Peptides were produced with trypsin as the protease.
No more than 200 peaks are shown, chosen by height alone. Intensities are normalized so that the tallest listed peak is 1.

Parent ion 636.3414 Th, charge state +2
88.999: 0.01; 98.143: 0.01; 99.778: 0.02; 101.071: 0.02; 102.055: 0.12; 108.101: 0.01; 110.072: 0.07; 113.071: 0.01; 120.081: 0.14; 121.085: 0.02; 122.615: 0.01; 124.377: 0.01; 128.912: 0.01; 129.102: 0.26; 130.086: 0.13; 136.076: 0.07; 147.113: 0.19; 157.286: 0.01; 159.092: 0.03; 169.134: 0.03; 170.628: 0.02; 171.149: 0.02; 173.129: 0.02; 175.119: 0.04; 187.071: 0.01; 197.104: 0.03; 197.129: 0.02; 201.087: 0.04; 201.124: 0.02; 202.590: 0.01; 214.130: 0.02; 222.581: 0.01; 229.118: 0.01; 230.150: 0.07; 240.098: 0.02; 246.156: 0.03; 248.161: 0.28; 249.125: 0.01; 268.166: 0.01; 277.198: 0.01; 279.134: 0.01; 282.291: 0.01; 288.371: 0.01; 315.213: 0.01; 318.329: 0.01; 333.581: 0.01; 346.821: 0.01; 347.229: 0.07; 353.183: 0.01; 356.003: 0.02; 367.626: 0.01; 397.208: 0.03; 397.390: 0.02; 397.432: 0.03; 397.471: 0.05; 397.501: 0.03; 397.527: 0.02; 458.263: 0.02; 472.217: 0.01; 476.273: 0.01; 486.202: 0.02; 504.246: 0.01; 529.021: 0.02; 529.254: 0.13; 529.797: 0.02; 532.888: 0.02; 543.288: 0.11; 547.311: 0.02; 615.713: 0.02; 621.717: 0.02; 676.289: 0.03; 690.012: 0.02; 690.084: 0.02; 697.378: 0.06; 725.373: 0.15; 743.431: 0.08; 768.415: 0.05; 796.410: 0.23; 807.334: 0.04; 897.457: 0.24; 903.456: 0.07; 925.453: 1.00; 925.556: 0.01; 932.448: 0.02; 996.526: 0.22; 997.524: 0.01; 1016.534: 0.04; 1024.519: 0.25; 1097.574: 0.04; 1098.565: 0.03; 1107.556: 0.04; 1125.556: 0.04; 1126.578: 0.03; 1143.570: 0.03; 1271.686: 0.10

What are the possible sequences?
{"GRWEPVAEVTK": "99%"}

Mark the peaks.
147.113 → y1
248.161 → y2
347.229 → y3
476.273 → y4
547.311 → y5
743.431 → y7
214.130 → b2
529.254 → b4
725.373 → b6
796.410 → b7
925.453 → b8
1024.519 → b9
129.102 → y1-H2O
130.086 → y1-NH3
230.150 → y2-H2O
458.263 → y4-H2O
197.104 → b2-NH3
1107.556 → b10-H2O
697.378 → a6
768.415 → a7
897.457 → a8
996.526 → a9
169.134 → int. PV-CO
173.129 → int. VT-CO
197.129 → int. PV
201.087 → int. AE
201.124 → int. VT
229.118 → int. EV
268.166 → int. PVA
397.208 → int. EPVA
102.055 → immonium E
159.092 → immonium W
997.524 → a9 isotope

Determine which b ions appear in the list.
b2, b4, b6, b7, b8 and b9.